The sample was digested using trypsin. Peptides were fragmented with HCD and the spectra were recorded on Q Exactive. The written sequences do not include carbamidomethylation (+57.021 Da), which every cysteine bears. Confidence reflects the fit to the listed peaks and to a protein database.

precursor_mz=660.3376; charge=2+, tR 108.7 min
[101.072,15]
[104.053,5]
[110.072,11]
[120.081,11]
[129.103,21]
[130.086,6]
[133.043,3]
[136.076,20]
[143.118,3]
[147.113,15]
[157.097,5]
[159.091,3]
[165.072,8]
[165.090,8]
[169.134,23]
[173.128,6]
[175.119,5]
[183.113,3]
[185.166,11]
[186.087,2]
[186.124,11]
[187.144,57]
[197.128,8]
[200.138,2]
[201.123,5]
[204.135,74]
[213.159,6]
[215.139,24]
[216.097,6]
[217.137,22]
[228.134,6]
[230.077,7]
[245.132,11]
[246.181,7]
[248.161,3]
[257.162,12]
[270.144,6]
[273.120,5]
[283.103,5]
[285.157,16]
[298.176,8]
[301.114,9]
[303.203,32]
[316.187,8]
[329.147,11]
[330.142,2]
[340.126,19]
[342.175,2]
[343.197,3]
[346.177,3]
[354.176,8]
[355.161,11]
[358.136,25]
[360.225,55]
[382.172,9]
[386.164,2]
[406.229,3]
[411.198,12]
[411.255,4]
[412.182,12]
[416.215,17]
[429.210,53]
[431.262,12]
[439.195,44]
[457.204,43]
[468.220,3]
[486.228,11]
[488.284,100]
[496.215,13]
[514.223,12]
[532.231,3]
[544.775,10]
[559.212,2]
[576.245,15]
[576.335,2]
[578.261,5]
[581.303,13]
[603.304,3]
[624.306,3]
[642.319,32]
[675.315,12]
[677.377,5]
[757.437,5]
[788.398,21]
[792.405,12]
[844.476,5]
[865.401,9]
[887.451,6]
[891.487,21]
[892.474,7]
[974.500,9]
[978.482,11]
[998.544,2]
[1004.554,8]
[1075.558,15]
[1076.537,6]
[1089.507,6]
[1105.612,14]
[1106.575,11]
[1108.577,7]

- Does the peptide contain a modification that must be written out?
  No, none to report.

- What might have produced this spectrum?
  * LMTSVLVCPDGK [very strong]

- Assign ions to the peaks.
  104.05 → imm. M
129.10 → y1-H2O
130.09 → y1-NH3
133.04 → imm. C(cam)
147.11 → y1
186.12 → y2-H2O
204.14 → y2
217.14 → a2
245.13 → b2
346.18 → b3
416.22 → y4
576.25 → y5
675.32 → y6
788.40 → y7
974.50 → y9

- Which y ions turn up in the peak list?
  y1, y2, y4, y5, y6, y7 and y9.

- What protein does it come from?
  Cytosolic isocitrate dehydrogenase [NADP] (CICDH, Q9SRZ6, Arabidopsis thaliana), residues 290 to 301; the same sequence is also encoded elsewhere (other genes: 21).